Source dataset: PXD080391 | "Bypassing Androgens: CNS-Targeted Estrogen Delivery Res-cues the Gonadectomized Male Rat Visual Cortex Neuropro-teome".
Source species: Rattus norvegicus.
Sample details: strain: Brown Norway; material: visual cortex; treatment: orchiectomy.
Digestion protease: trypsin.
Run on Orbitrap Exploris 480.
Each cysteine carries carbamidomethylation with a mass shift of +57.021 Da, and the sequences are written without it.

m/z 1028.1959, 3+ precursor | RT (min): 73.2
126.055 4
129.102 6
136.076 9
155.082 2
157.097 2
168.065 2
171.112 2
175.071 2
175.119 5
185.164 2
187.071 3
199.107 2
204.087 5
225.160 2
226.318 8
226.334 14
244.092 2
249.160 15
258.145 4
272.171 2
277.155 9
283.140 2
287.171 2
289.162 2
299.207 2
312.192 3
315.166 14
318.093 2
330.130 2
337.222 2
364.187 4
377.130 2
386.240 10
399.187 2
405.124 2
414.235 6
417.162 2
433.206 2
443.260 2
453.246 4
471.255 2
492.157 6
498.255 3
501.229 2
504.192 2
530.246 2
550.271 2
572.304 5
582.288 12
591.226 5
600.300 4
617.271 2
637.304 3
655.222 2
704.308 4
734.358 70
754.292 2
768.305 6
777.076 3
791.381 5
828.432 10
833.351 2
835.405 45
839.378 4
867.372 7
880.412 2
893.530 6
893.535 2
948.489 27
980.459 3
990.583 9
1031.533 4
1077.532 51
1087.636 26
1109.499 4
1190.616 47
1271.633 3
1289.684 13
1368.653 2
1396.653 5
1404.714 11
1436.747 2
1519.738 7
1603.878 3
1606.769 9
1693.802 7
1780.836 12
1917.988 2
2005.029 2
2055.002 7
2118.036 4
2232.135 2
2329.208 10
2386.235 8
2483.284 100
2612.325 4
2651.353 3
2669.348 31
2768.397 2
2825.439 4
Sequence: SGLGVGEPGPLGGSGAGESQMGLPPPPASLRPR
Confidence: 0.99
PTMs: none | Elemental formula: C132H216N40O43S | Monoisotopic mass: 3081.5666 Da | Precursor mass error: -0.2 ppm | Matched intensity: 36% | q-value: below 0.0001 | Protein: PDZ domain-containing protein GIPC1 (Gipc1, Q9Z254) | Precursor neutral mass: 3081.566 Da | Residues whose order the peaks leave open: S1-L3, P10-G12, G15-E18, S19-L23, P26-R31
Fragment assignments: y1 = 175.119 | b3 = 258.145 | y2 = 272.171 | a4 = 287.171 | b4 = 315.166 | a5 = 386.240 | b5 = 414.235 | a6 = 443.260 | b6-H2O = 453.246 | b6 = 471.255 | a7 = 572.304 | b7-H2O = 582.288 | b7 = 600.300 | y8 = 893.530 | y9 = 990.583 | y21²⁺ = 1031.533 | y10 = 1087.636 | y30-NH3²⁺ = 1404.714 | y15 = 1603.878 | y19 = 1917.988 | y20 = 2005.029 | y24 = 2329.208 | y25 = 2386.235 | y26 = 2483.284 | y27 = 2612.325 | y28-H2O = 2651.353 | y28 = 2669.348 | y29 = 2768.397 | y30 = 2825.439